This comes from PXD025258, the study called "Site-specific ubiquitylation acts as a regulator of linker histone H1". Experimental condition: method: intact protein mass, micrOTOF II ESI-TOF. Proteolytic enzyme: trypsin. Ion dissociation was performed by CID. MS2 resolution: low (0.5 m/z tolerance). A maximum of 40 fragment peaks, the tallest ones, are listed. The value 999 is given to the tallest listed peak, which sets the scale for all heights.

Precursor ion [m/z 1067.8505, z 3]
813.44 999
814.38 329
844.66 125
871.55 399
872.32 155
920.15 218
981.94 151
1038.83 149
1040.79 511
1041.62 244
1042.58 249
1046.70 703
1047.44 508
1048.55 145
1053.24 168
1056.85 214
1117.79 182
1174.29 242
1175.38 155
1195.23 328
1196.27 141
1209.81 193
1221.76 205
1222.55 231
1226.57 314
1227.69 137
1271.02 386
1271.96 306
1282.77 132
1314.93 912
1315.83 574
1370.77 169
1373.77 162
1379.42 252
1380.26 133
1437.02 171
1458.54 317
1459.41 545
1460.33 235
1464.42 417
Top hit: C(cam)PADEPLAIM(ox)KPEIVFFGEN(deam)LPEQFHR
Estimated probability: 20%
Lower-ranked matches: C(cam)PADEPLAIM(ox)KPEIVFFGENLPEQFHR selected as M+1, probability 5%; C(cam)PADEPLAIM(ox)KPEIVFFGENLPEQ(deam)FHR, probability 5%
Fragment assignments under the best match: 813.44 (y6), 1314.93 (y22²⁺), 1195.23 (b21²⁺), 1370.77 (y23-H2O²⁺), 814.38 (y6 iso1)